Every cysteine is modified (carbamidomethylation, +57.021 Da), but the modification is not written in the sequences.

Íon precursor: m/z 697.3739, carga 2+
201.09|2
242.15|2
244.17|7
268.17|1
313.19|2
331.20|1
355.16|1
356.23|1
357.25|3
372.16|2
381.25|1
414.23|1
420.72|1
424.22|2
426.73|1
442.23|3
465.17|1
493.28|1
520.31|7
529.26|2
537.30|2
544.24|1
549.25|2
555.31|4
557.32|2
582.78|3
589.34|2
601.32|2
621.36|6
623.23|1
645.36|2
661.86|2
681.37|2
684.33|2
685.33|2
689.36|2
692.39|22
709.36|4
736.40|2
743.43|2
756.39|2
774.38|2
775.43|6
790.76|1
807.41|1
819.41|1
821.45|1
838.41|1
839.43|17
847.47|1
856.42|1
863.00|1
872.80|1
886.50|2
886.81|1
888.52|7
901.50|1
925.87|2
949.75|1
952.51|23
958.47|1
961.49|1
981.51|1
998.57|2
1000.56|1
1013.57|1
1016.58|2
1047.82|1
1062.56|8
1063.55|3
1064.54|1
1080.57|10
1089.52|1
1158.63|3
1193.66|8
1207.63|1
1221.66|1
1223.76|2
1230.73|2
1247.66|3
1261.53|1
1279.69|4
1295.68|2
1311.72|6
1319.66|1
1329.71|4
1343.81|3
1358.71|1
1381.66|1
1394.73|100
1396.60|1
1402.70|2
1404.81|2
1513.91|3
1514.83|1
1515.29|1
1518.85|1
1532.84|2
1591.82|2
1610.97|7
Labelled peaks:
  201.09 b2
  244.17 y2
  313.19 int(ALQ)
  357.25 y3
  424.22 b4-H2O
  442.23 b4
  520.31 y4
  537.30 b5-H2O
  555.31 b5
  621.36 y5
  684.33 b6-H2O
  685.33 b6-NH3
  692.39 y6
  775.43 y7-CH4SO
  839.43 y7
  856.42 b8-H2O
  888.52 y8-CH4SO
  952.51 y8
  1016.58 y9-CH4SO
  1062.56 y9-H2O
  1063.55 y9-NH3
  1080.57 y9
  1193.66 y10
  1247.66 y11-NH3
Leading candidate: EALQLM[+15.9949]ATYLPK (confidence 99%)
Monoisotopic mass: 1392.7323 Da | Precursor mass error: +0.7 ppm | Matched intensity: 39% | Species: Mus musculus | Neutral mass: 1392.733 Da

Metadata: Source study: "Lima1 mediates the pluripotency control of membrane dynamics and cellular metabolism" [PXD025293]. The sample originates from Mus musculus. Sample details: treatment: proximity-dependent biotinylation of Lima1 interactors; extract: anti-biotin antibody enrichment of biotinylated peptides. Protease: trypsin. For these measurements the instrument was timsTOF Pro. Fragments with a clear isotope pattern were recalculated as singly charged ions.